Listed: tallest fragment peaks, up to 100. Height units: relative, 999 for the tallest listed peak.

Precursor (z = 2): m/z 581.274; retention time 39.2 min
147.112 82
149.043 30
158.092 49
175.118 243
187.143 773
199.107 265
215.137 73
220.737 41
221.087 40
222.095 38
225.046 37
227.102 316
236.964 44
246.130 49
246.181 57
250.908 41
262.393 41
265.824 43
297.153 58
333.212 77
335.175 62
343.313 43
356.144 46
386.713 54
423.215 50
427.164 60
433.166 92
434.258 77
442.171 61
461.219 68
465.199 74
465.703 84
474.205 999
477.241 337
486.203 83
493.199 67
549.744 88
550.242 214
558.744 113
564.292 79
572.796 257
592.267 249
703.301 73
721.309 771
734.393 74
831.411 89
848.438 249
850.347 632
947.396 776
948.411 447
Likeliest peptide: TLPEEDTSNR - confident
Mods: none; Elemental formula: C46H76N14O21; Monoisotopic mass: 1160.5309 Da; Organism: Rattus norvegicus; Measured neutral mass: 1160.533 Da; Stretches of unproven order: T1-L2, T7-N9
Marked peaks: y1 +R (175.118); y4 +TSN (477.241); y5 +D (592.267); y6 +E (721.309); y7 +E (850.347); y8 +P (947.396); y8^2 (474.205); b2 +TL (215.137); y1-NH3 (158.092); y6-H2O (703.301); y8-H2O^2 (465.199); a2 (187.143); internal PE-CO (199.107); internal PE (227.102); internal PEE (356.144); y8-H2O^2 iso1 (465.703)

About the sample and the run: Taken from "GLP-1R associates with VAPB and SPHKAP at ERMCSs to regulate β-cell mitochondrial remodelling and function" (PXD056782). Biological source: Rattus norvegicus. The sample: material: beta cell line (insulinoma cells); extract: anti-FLAG co-immunoprecipitate, on-bead tryptic digest. Digestion enzyme: trypsin. The spectra come from Q Exactive, and fragmentation was by HCD.